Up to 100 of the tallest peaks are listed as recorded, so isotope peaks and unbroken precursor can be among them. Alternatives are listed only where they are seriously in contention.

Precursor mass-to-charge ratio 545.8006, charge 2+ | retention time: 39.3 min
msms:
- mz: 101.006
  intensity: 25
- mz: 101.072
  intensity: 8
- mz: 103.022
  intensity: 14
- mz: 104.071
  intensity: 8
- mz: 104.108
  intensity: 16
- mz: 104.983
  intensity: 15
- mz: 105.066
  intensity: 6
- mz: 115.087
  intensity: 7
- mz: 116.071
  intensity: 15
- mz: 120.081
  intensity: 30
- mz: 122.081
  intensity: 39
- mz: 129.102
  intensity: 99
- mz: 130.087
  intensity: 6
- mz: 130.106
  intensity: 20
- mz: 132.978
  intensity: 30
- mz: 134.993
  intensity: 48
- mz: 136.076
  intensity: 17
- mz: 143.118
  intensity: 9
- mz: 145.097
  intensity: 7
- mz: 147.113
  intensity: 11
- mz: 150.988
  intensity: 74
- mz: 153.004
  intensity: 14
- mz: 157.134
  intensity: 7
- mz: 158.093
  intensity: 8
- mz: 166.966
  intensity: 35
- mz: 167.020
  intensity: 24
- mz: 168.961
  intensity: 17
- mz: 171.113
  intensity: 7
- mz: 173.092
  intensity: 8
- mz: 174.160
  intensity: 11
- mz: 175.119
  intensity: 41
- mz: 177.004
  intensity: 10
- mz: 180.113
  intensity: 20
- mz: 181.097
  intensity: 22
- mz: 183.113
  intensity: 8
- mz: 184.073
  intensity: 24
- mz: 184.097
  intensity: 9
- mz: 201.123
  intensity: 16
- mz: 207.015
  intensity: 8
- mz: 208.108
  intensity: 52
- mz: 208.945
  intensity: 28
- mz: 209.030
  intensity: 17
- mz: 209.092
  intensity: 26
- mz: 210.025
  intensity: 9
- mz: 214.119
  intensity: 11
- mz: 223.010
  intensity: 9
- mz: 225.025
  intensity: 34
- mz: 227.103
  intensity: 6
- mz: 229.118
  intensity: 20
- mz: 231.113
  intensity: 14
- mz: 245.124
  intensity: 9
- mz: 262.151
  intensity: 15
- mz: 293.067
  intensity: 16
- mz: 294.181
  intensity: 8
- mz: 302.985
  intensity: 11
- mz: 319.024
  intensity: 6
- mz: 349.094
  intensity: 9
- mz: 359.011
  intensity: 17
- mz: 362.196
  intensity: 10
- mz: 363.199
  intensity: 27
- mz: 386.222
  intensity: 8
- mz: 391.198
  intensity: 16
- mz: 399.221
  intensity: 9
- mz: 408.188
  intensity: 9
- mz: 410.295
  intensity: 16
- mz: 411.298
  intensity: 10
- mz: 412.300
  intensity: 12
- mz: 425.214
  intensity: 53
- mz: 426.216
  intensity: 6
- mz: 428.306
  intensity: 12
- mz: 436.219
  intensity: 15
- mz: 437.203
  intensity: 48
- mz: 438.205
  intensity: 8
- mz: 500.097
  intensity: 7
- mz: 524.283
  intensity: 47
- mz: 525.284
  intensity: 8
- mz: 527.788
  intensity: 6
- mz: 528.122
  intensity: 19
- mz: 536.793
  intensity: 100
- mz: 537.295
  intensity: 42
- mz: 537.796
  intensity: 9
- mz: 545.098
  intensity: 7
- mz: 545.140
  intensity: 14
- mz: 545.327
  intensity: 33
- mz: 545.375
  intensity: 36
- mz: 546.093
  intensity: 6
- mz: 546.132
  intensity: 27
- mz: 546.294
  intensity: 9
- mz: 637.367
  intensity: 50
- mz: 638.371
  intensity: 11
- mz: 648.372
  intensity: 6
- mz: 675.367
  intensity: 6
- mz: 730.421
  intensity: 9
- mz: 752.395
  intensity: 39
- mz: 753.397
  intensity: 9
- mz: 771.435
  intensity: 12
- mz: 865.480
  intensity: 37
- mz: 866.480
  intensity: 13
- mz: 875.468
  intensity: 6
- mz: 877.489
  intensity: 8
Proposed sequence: QPLDLVYSR (prob. 99%)
Monoisotopic mass: 1089.5819 Da; Backbone bonds with an ion: 7 of 8; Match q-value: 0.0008; Precursor neutral mass: 1089.587 Da; Order not fixed by the main ion series: Q1-P2
Peak annotations: a1 at 101.072 | imm. Y at 136.076 | y1-NH3 at 158.093 | y1 at 175.119 | b2-H2O at 208.108 | b2-NH3 at 209.092 | y2-NH3 at 245.124 | y2 at 262.151 | y3-NH3 at 408.188 | y3 at 425.214 | y3 isotope at 426.216 | b4-H2O at 436.219 | b4-NH3 at 437.203 | b4-NH3 isotope at 438.205 | y4 at 524.283 | y4 isotope at 525.284 | precursor-H2O 2+ at 536.793 | precursor-H2O 2+ isotope at 537.295 | precursor-H2O 2+ 2nd isotope at 537.796 | y5 at 637.367 | y5 isotope at 638.371 | b6-H2O at 648.372 | y6 at 752.395 | y6 isotope at 753.397 | y7 at 865.480 | y7 isotope at 866.480

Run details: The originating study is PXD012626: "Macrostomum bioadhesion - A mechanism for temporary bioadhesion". Sample organism: Macrostomum lignano. Experimental condition: strain: DV1. Digestion was done with trypsin. The fragmentation method was HCD, and the measurements were made on Q Exactive.